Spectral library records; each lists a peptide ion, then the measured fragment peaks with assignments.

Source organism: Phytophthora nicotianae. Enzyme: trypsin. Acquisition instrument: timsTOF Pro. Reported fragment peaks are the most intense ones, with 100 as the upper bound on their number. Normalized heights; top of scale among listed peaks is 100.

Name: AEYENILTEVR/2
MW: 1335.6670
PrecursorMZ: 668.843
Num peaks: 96
265.122 4 internal EY-CO
274.198 2
293.116 5 internal EY
364.152 5 b3+
390.146 1
403.232 7 y3+
404.163 2
405.160 1
407.159 10 internal YEN
422.157 1 internal EYE
425.271 1
428.250 1
429.206 1
450.153 2
453.232 1
460.257 1
465.207 4
469.252 1
475.182 2 b4-H2O+
492.245 2
493.204 12
494.200 3
503.193 1
504.280 33 y4+
520.245 8 internal YENI
539.250 2
547.835 4
548.333 6
552.340 3
558.261 4
562.225 3
569.304 4
590.218 8 b5-NH3+
601.330 4
604.247 4
605.335 2
607.238 13 b5+
617.276 3
617.364 100 y5+
632.253 2
650.829 2
651.324 6
671.308 1
672.359 2
675.300 4
685.283 2
687.330 4
692.327 4 a6+
702.309 1 b6-H2O+
703.294 9 b6-NH3+
706.300 1
720.323 24 b6+
723.332 1
730.448 37 y6+
733.389 1
740.423 2
774.405 2
785.448 1
786.456 3
788.384 2
805.408 1 a7+
810.451 2
816.383 4 b7-NH3+
818.391 1
821.345 1
827.459 4 y7-NH3+
833.407 8 b7+
844.492 73 y7+
849.403 1
884.518 5
901.428 1
903.436 5
908.507 1
912.405 1
917.444 2
934.459 3 b8+
955.528 4 y8-H2O+
973.537 59 y8+
980.534 1
984.508 5
996.651 2
1047.493 1
1094.679 3
1118.549 1
1119.592 12
1129.565 1
1136.604 62 y9+
1205.648 4
1230.625 2
1237.728 3
1276.609 1
1318.658 12
1320.652 6
1336.682 28 p+
1532.676 2
1875.009 2
Estimated confidence: 99%

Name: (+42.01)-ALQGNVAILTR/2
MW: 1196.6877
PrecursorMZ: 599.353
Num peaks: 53
227.138 2 b2+
242.156 2
276.171 1 y2+
300.145 3
354.183 1
355.199 4 b3+
382.210 1
389.254 11 y3+
396.205 1
399.209 2
412.221 3 b4+
481.249 1
486.791 2
502.338 11 y4+
503.348 2
509.241 1 b5-NH3+
512.288 4
526.271 5 b5+
538.315 2
555.347 2
573.375 34 y5+
580.310 1
583.354 2
597.338 1 a6+
608.308 2 b6-NH3+
625.333 14 b6+
651.352 1
661.392 2
668.408 1
672.444 14 y6+
679.350 3 b7-NH3+
682.426 6
696.378 2 b7+
769.455 1 y7-NH3+
786.489 17 y7+
825.471 1
826.482 8 y8-NH3+
843.508 100 y8+
844.598 1
854.457 3
909.518 1
937.516 3
953.539 17
971.570 36 y9+
982.535 5
989.506 1
1049.622 4
1067.634 10 y10-NH3+
1084.650 8 y10+
1131.586 1
1180.678 7
1199.648 4
1694.244 1
Estimated confidence: 99%

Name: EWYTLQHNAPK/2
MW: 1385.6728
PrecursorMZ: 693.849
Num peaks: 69
239.109 1
281.116 2
288.136 2 a2+
298.115 2 b2-H2O+
315.207 2 y3+
316.130 1 b2+
404.230 2 y7++
431.165 2
486.248 1
520.287 2
528.281 3
536.283 1 y9++
537.290 3
556.757 2
562.222 6 b4-H2O+
564.228 1
564.310 2
566.312 5 y5+
581.239 2
610.807 1
620.316 2 y10-H2O++
633.262 3
648.336 4
657.308 2
658.373 3
663.824 2
664.902 2
665.339 1
666.351 2
668.850 1
675.306 2 b5-H2O+
676.349 10
689.346 1
772.467 2
807.451 15 y7+
809.457 1
822.442 2
829.415 3
868.445 1
890.485 6 y8-H2O+
908.503 15 y8+
925.455 2
940.451 1 b7-H2O+
976.451 1
981.551 1
1021.460 2
1026.494 1
1034.222 2
1044.503 1
1054.542 1 y9-NH3+
1055.608 1
1063.522 1
1066.483 1
1071.565 17 y9+
1073.577 10
1089.440 1
1097.528 1
1126.521 2 b9-NH3+
1143.519 1 b9+
1144.481 3
1145.547 1
1173.602 3
1240.606 2 y10-NH3+
1257.634 12 y10+
1341.669 2
1368.680 41
1386.691 100 p+
1389.532 1
1391.785 2
Estimated confidence: 99%

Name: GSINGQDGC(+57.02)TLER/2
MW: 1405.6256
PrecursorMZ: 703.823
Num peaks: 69
258.147 1 b3+
340.131 1
394.183 1
415.158 2
417.248 2 y3+
429.211 2 b5+
511.214 1
517.480 1
518.298 6 y4+
518.731 2
523.130 1
539.261 2 b6-H2O+
541.234 1
550.231 2
558.273 2
575.259 4 y10++
575.755 9
604.146 1
605.748 2
615.777 1
620.247 1
632.793 2
634.365 2
637.298 2
637.748 3
656.290 3
672.297 4 b7+
673.309 2
678.329 4 y5+
681.310 3
686.320 1
686.805 3
687.307 6
695.320 7
696.313 4
735.347 13 y6+
736.883 1
759.389 1
833.370 2
835.511 4
850.374 11 y7+
851.378 35
853.398 1
860.352 1
909.346 1
955.395 2
963.403 1
978.432 2 y8+
979.437 13
990.398 3 b10+
1029.410 1
1035.456 8 y9+
1036.461 28
1105.485 1
1115.519 2
1116.462 2
1132.451 6
1133.482 8
1149.500 2 y10+
1150.505 28
1161.454 3
1236.413 2
1245.574 6
1247.574 3
1263.575 13
1352.546 2
1390.615 48
1407.640 100
1710.920 2
Estimated confidence: 99%

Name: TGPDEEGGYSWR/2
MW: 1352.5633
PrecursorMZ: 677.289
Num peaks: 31
353.156 1
371.155 3 b4+
448.233 4 y3+
471.172 1 internal PDEE
482.191 1 b5-H2O+
500.201 5 b5+
567.201 1
598.757 4
598.839 1
609.242 1
611.237 5 b6-H2O+
629.243 3 b6+
651.298 1 y5-NH3+
667.781 3
668.299 28
682.307 1
725.336 27 y6+
836.375 1 y7-H2O+
854.380 19 y7+
943.401 2
983.411 11 y8+
1098.448 7 y9+
1177.494 7 y10-H2O+
1195.513 68 y10+
1201.488 2
1234.508 2 y11-H2O+
1252.536 15 y11+
1309.635 2
1317.621 2
1336.558 7
1353.573 100 p+
Estimated confidence: 99%